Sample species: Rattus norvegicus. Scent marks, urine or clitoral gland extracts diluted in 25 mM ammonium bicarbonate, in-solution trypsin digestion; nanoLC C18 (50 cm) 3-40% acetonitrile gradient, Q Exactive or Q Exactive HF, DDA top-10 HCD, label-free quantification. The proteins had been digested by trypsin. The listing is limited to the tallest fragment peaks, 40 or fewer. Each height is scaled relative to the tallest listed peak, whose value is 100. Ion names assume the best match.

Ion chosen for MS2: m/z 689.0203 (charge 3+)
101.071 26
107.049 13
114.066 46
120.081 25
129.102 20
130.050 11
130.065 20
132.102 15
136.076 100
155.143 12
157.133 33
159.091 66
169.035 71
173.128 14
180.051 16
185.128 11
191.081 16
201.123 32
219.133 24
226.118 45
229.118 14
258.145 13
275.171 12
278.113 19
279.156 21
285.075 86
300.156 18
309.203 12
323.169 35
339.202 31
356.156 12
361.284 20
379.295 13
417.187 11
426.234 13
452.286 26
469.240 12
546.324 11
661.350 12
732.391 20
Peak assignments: immonium Q at 101.071, y1-H2O at 129.102, immonium Y at 136.076, a2 at 157.133, immonium W at 159.091, b2 at 185.128, y2-NH3 at 258.145, y2 at 275.171, b3 at 300.156, y5 at 546.324, y6 at 661.350, y7 at 732.391
Best candidate: ALDLETDLLYWADASLQK (prob. 0.90)
Modifications: none; Calculated mass: 2064.0415 Da; Precursor mass error: -1.2 ppm; Share of listed intensity explained: 33%; Bond coverage: 6 of 17; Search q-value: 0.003; Termini: one end was not made by the enzyme; Residues the ladder does not order: A1-L2, L4-W11, A14-L16, Q17-K18